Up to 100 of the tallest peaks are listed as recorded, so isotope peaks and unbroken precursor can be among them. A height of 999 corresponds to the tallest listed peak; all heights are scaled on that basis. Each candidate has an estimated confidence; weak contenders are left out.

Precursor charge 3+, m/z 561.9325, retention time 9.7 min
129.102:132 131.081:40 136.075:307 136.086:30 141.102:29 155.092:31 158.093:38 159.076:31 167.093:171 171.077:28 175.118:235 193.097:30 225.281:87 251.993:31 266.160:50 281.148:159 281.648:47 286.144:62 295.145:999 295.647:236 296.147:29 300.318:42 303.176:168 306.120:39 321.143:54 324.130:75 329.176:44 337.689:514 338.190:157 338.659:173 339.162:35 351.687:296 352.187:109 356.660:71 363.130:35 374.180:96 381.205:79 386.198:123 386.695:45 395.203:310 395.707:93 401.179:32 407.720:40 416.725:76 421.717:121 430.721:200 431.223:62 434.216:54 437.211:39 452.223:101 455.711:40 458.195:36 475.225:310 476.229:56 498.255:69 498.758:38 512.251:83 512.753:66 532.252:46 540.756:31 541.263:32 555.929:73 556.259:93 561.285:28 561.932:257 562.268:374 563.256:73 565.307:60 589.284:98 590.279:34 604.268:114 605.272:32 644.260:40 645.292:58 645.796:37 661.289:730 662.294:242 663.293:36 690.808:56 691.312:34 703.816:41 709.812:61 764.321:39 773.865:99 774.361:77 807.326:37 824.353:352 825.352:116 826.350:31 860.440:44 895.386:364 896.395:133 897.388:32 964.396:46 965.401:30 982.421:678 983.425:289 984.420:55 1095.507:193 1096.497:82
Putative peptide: HKE(cam)HISAYGEGNER
Estimated probability: 0.65
Other contenders: HKEH(cam)ISAYGEGNER, probability 0.10; none of these, probability 0.25
These differ only in where the modification sits.
Neutral mass: 1682.776 Da
Fragment annotation for the leading candidate: b4^2 = 295.15; y6 = 661.29; y9 = 982.42; precursor^3 M+1 = 562.27; y8 = 895.39; y7 = 824.35; y4 = 475.23; b6^2 = 395.20; immonium Y = 136.08; b5^2 = 351.69; y9 M+1 = 983.43; precursor^3 = 561.93; y6 M+1 = 662.29; b4^2 M+1 = 295.65; y1 = 175.12; b7^2 = 430.72; y10 = 1095.51; y8 M+1 = 896.40; b6-H2O^2 = 386.20; b7-H2O^2 = 421.72; y7 M+1 = 825.35; y5 = 604.27; b5^2 M+1 = 352.19; b3 = 452.22; y13^2 = 773.87; b4 = 589.28; b6^2 M+1 = 395.71; precursor-NH3^3 = 556.26; b8^2 = 512.25; y13^2 M+1 = 774.36; internal-E(cam)H = 324.13; precursor-H2O^3 = 555.93; b8^2 M+1 = 512.75; b7^2 M+1 = 431.22; y12^2 = 709.81; internal-KE(cam)HI = 565.31; y4 M+1 = 476.23; y9 M+2 = 984.42; b3-H2O = 434.22; b2 = 266.16; b9-NH3^2 = 532.25; b7 = 860.44; y6-NH3 = 644.26; internal-SA-CO = 131.08; internal-E(cam)H-H2O = 306.12; internal-E(cam)HI = 437.21; y1-NH3 = 158.09; y7-NH3 = 807.33; y4-NH3 = 458.20; y6 M+2 = 663.29; y3-NH3 = 401.18; y5 M+1 = 605.27; internal-SA = 159.08; y7 M+2 = 826.35; b4^2 M+2 = 296.15; a4 = 561.29

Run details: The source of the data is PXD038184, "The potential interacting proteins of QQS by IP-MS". The sample originates from Arabidopsis thaliana. The protease here was trypsin. Instrument: LTQ (fragmentation by HCD).